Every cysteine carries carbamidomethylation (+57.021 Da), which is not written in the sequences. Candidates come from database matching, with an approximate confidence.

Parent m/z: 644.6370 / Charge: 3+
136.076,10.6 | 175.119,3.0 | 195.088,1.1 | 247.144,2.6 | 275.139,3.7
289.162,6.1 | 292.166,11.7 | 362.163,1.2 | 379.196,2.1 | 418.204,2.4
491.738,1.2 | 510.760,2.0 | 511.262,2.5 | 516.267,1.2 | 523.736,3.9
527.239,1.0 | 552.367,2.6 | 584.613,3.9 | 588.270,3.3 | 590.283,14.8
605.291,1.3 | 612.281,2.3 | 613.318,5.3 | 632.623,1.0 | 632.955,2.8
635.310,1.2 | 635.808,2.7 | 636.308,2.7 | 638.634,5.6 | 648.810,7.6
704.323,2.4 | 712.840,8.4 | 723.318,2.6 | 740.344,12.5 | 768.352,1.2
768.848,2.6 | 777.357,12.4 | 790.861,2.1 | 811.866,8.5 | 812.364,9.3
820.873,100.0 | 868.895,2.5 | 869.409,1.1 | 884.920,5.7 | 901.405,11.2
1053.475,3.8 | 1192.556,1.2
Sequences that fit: {"YKSEQSRPTDQGHEGGR": "99%"}
Mods: none
Formula: C78H122N28O30
Mass error: +0.5 ppm
Share of listed intensity explained: 82%
Cleavages seen: 12 of 16
Source protein: Cystathionine beta-synthase (cysM, Q0RSK9)
Taxon: Frankia alni
Observed mass: 1930.889 Da
Order not fixed by the main ion series: P8-D10, G12-H13
Explained peaks: y(15) 2+ 820.87 | y(16) 3+ 590.28 | y(7) 740.34 | y(14) 2+ 777.36 | b(2) 292.17 | immonium Y 136.08 | y(15)-NH3 2+ 812.36 | y(15)-H2O 2+ 811.87 | y(13) 2+ 712.84 | y(12) 2+ 648.81 | y(3) 289.16 | y(16) 2+ 884.92 | parent-H2O 3+ 638.63 | y(10) 1053.48 | b(2)-NH3 275.14 | b(10)-NH3 2+ 588.27 | y(1) 175.12 | b(5) 636.31 | y(14)-NH3 2+ 768.85 | y(13)-NH3 2+ 704.32 | y(4) 418.20 | y(6) 612.28 | b(3) 379.20 | y(11) 2+ 605.29 | b(10) 1192.56 | y(14)-H2O 2+ 768.35 | GH internal 195.09 | y(10) 2+ 527.24

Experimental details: Sample species: Frankia alni ACN14a. The digestion used trypsin. Data were collected on Q Exactive.